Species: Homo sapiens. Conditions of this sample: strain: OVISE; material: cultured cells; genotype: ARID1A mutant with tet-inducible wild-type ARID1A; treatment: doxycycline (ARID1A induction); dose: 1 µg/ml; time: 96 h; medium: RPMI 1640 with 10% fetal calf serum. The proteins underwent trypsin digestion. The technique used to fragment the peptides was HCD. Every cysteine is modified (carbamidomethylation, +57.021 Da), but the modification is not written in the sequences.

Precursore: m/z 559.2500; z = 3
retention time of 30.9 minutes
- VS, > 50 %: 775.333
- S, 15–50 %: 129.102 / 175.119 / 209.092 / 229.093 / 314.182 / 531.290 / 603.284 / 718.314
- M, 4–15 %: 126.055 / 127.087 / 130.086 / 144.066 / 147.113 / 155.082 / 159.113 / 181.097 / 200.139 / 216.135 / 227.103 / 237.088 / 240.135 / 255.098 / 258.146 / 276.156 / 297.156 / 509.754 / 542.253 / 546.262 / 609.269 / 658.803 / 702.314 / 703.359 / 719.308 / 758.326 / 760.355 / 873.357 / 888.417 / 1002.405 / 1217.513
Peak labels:
147.113  y1 +K
276.156  y2 +E
542.253  y4 +HE
758.326  y6 +TD
873.357  y7 +D
1002.405  y8 +E
1217.513  y10 +SK
609.269  y10^2+
658.803  y11^2+ +V
702.314  y12^2+ +S
129.102  y1-18
130.086  y1-17
258.146  y2-18
255.098  b2-18
144.066  a1
Match: (+42.01)-ETSVSKEDTDHEEK
Confidence: 0.99
Close rivals: none found
Calculated mass: 1674.7221 Da; Error: +3.6 ppm; Backbone bonds with an ion: 9 of 13; Source protein: PC4 and SFRS1-interacting protein (PSIP1, O75475); Neutral mass: 1674.728 Da